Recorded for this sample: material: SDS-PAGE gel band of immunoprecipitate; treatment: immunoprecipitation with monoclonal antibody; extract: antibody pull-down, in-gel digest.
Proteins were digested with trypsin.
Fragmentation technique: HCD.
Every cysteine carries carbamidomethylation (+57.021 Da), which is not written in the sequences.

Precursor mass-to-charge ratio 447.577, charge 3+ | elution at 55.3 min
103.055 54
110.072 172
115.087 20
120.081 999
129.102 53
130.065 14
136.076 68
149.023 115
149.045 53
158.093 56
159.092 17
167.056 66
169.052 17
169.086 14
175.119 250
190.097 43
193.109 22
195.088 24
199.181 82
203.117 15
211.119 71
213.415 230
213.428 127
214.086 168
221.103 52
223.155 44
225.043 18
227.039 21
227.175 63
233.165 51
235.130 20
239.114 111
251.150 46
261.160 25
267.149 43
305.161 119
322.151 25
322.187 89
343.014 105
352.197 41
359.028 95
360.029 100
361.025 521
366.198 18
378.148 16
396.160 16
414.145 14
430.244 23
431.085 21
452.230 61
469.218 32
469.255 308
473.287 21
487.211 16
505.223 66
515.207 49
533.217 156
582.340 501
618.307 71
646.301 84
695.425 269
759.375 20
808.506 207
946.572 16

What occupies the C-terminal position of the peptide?
R, arginine.

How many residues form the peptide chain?
Length: 10 residues.

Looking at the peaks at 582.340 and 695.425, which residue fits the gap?
Delta = 113.085; match: leucine or isoleucine (L/I) (residue mass 113.084).

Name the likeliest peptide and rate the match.
FM(+15.99)THLILFFR [confident, 99%]

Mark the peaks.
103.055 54 unknown
110.072 172 immonium H
115.087 20 unknown
120.081 999 immonium F
129.102 53 unknown
130.065 14 unknown
136.076 68 unknown
149.023 115 unknown
149.045 53 unknown
158.093 56 y1-NH3
159.092 17 unknown
167.056 66 unknown
169.052 17 unknown
169.086 14 unknown
175.119 250 y1
190.097 43 unknown
193.109 22 unknown
195.088 24 unknown
199.181 82 LI-CO internal
203.117 15 unknown
211.119 71 TH-CO internal
213.415 230 unknown
213.428 127 unknown
214.086 168 unknown
221.103 52 TH-H2O internal
223.155 44 HL-CO internal
225.043 18 unknown
227.039 21 unknown
227.175 63 LI internal
233.165 51 LF-CO internal
235.130 20 y3²⁺
239.114 111 TH internal
251.150 46 HL internal
261.160 25 LF internal
267.149 43 unknown
305.161 119 y2-NH3
322.151 25 unknown
322.187 89 y2
343.014 105 unknown
352.197 41 THL internal
359.028 95 unknown
360.029 100 unknown
361.025 521 unknown
366.198 18 unknown
378.148 16 b3-H2O
396.160 16 b3
414.145 14 unknown
430.244 23 unknown
431.085 21 unknown
452.230 61 y3-NH3
469.218 32 b4-CH4SO
469.255 308 y3
473.287 21 y7²⁺
487.211 16 unknown
505.223 66 a4
515.207 49 b4-H2O
533.217 156 b4
582.340 501 y4
618.307 71 a5
646.301 84 b5
695.425 269 y5
759.375 20 unknown
808.506 207 y6
946.572 16 unknown

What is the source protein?
Nuclear pore complex protein Nup107 (NUP107, P57740, Homo sapiens), residues 549 to 558.

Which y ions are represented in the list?
y1, y2, y3, y4, y5, y6 and y7.

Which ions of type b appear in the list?
b3, b4 and b5.

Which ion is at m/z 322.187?
The peak at m/z 322.187 comes from y2, that is, the last 2 residues (FR), charge 1+.